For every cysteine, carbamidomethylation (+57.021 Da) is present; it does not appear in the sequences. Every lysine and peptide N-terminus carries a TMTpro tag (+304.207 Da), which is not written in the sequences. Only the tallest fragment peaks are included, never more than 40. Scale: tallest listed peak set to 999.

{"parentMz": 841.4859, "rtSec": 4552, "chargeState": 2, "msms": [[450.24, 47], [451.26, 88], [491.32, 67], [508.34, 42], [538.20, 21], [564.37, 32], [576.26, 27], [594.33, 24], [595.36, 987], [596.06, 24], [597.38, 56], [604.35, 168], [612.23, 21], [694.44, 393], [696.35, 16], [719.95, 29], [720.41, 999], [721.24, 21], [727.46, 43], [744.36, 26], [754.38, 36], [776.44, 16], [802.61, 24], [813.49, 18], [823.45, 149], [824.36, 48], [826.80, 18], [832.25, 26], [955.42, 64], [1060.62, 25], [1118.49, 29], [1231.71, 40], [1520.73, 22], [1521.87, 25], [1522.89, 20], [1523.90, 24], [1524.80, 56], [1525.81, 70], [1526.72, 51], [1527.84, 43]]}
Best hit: STESFVYLK
Probability: 0.99
Mods: only the fixed ones; Calculated mass: 1680.9584 Da; Precursor mass error: -0.7 ppm; Bond coverage: 5 of 8
Peak labels: 451.26 y1; 564.37 y2; 594.33 a3; 595.36 y7++; 604.35 b3-H2O; 727.46 y3; 955.42 b6; 1060.62 y6; 1118.49 b7; 1231.71 b8

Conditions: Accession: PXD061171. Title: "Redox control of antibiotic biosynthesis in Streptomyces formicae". Taxonomy: Streptomyces formicae. The sample: material: whole-cell biomass; medium: SFM agar; time: 5 days growth. Digestion of the proteins employed trypsin. The fragmentation method was CID, and the measurements were made on Orbitrap Eclipse. Expect fragment mass errors of up to 0.5 m/z.